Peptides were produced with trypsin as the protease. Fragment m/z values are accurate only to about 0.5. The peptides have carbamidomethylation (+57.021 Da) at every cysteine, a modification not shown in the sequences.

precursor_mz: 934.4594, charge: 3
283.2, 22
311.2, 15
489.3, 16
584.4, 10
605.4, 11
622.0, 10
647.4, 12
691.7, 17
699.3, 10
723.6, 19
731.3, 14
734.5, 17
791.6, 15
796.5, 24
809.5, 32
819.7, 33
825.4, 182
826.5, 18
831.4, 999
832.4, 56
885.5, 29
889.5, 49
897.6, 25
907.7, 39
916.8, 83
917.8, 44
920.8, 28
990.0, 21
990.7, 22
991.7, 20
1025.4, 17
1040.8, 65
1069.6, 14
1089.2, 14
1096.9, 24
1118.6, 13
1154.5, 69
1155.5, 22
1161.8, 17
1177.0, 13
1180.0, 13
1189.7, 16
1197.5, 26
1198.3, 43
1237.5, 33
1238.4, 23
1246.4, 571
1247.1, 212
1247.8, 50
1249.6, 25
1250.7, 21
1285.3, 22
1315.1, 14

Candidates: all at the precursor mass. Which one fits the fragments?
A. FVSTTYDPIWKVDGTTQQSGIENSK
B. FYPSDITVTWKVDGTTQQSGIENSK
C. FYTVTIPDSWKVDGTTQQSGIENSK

Candidate B: FYPSDITVTWKVDGTTQQSGIENSK. The number of matched b and y ions is 7 for A, 13 for B and 8 for C.

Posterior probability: 99%
Identified fragments: {"990.7": "y9", "1249.6": "y12", "889.5": "y16++", "1197.5": "y22++", "1246.4": "y23++", "831.4": "y23+++", "885.5": "y24+++", "897.6": "b16-H2O++", "283.2": "a2", "825.4": "y23-H2O+++ or y23-NH3+++", "1250.7": "y12 M+1"}